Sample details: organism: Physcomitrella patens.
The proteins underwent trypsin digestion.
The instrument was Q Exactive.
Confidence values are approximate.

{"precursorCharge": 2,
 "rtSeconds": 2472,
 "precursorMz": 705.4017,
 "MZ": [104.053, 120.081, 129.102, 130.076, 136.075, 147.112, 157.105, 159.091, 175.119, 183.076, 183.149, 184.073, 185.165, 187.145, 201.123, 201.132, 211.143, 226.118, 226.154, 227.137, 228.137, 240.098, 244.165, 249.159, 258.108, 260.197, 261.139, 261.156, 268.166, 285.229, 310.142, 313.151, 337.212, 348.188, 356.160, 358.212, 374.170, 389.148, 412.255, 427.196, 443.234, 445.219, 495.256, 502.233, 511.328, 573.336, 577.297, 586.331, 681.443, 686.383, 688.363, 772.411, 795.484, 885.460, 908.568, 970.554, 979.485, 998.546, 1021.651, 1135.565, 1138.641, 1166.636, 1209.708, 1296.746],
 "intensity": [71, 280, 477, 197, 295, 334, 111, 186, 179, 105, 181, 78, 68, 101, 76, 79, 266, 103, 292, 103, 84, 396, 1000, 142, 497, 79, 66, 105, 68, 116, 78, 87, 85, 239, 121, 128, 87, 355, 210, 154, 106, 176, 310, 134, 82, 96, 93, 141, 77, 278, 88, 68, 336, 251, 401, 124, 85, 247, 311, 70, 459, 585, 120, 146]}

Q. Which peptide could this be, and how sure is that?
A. [Acetyl]-ASGMLLNRLPAPK (confident, 99%)

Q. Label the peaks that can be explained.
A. y(2) 244.165, b(11) 1166.636, b(3) 258.108, y(1)-H2O 129.102, a(11) 1138.641, y(8) 908.568, b(3)-H2O 240.098, b(4) 389.148, y(7) 795.484, y(1) 147.112, y(9) 1021.651, y(2)-H2O 226.154, internal LP 211.143, b(8) 885.460, b(9) 998.546, y(4) 412.255, internal LP-CO 183.149, y(12) 1296.746, b(5) 502.233, a(9) 970.554, y(11) 1209.708, b(8)++ 443.234, b(2)-H2O 183.076, y(2)-NH3 227.137, y(9)++ 511.328, y(6) 681.443, immonium M 104.053

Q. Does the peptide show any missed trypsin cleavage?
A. 1 left uncut: after R8.

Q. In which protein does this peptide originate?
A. SKI-interacting protein SKIP SNW domain-containing protein (LOC112289756, A9S8J4, Physcomitrium patens), residues 2 to 14.

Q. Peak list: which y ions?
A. y1, y2, y4, y6, y7, y8, y9, y11 and y12.

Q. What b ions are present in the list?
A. b3, b4, b5, b8, b9 and b11.